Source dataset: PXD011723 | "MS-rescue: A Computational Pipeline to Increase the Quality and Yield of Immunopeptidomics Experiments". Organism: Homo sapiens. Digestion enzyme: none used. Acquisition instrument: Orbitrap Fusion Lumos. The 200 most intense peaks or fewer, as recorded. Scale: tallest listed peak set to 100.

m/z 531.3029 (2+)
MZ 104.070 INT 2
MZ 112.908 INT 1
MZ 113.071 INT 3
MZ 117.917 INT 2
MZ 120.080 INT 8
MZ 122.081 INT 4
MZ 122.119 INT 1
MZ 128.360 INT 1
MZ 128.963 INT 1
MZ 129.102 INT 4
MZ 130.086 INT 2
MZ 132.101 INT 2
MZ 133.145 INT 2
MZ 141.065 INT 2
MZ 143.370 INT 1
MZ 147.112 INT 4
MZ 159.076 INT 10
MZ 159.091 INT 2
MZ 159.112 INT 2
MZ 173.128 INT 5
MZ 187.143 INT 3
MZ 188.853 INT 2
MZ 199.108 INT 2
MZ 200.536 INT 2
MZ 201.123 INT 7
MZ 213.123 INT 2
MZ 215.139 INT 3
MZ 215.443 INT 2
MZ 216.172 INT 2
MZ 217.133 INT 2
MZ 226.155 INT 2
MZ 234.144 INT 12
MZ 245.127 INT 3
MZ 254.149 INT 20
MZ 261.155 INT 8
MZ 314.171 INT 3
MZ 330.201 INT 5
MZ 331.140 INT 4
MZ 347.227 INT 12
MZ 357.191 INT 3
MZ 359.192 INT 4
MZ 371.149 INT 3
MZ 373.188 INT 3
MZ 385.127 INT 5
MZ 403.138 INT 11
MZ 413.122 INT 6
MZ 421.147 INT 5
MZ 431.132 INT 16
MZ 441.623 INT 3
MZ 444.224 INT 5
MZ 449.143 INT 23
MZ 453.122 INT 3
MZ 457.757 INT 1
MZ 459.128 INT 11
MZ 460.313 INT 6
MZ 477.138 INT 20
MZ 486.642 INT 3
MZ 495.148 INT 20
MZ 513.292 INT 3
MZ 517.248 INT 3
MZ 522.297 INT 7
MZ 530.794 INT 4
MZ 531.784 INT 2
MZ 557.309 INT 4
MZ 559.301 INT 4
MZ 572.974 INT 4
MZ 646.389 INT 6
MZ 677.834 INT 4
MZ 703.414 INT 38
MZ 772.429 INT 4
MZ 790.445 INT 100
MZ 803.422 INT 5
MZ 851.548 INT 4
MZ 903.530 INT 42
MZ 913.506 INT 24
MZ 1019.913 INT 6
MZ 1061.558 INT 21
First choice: GTLSGWILSK
Reliability: 99%
Chemical formula: C49H80N12O14 | Calculated monoisotopic mass: 1060.5917 Da | Precursor mass error: -0.4 ppm | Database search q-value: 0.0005 | Source protein: Calnexin (CANX, P27824) | Precursor neutral mass: 1060.591 Da | Residues the ladder does not order: G1-T2
Annotation: 790.45 [y7]; 903.53 [y8]; 703.41 [y6]; 254.15 [b3-H2O]; 234.14 [y2]; 347.23 [y3]; 159.08 [b2]; 522.30 [precursor-H2O++]; 201.12 [internal-LS]; 460.31 [y4]; 646.39 [y5]; 444.22 [internal-LSGW]; 173.13 [internal-LS-CO]; 330.20 [y3-NH3]; 129.10 [y1-H2O]; 772.43 [y7-H2O]; 331.14 [internal-SGW]; 147.11 [y1]; 359.19 [b4]; 187.14 [internal-TL-CO]; 215.14 [internal-TL]; 357.19 [internal-GWI]; 159.09 [immonium W]; 141.07 [b2-H2O]; 130.09 [y1-NH3]